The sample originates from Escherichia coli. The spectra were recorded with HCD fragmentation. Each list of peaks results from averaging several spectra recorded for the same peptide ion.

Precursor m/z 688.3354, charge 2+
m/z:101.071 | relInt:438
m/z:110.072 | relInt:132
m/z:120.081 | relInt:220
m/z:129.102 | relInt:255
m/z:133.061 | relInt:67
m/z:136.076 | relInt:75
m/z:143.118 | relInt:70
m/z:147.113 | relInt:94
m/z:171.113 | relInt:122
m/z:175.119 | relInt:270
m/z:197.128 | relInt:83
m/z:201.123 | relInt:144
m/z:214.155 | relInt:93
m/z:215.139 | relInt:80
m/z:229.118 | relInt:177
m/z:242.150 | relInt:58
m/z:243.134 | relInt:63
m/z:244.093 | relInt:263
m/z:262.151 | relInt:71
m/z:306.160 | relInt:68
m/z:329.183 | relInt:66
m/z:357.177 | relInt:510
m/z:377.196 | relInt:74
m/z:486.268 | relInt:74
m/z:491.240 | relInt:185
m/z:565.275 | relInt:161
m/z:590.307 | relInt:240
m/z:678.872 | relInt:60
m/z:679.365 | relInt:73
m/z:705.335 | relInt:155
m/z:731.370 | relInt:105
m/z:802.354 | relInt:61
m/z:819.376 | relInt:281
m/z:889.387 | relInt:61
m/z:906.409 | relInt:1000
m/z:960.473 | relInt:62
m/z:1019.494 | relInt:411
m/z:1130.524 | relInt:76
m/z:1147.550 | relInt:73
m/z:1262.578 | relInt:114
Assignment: (me)-VDQLSNDVNAMR (very strong, 99%)
Calculated monoisotopic mass: 1374.6562 Da; Matched intensity: 74%; Bond coverage: 11 of 11; From protein: Major outer membrane lipoprotein Lpp (lpp, P69776); Position in protein: 41-52; Stretches of unproven order: none
Fragment assignments:
  101.071 imm(Q)
  175.119 y1
  201.123 a2
  214.155 int QL-CO
  229.118 b2
  242.150 int QL
  244.093 int DQ
  306.160 y2
  329.183 a3
  357.177 b3
  377.196 y3
  491.240 y4
  565.275 y10-H2O++
  590.307 y5
  705.335 y6
  802.354 y7-NH3
  819.376 y7
  889.387 y8-NH3
  906.409 y8
  1019.494 y9
  1130.524 y10-NH3
  1147.550 y10
  1262.578 y11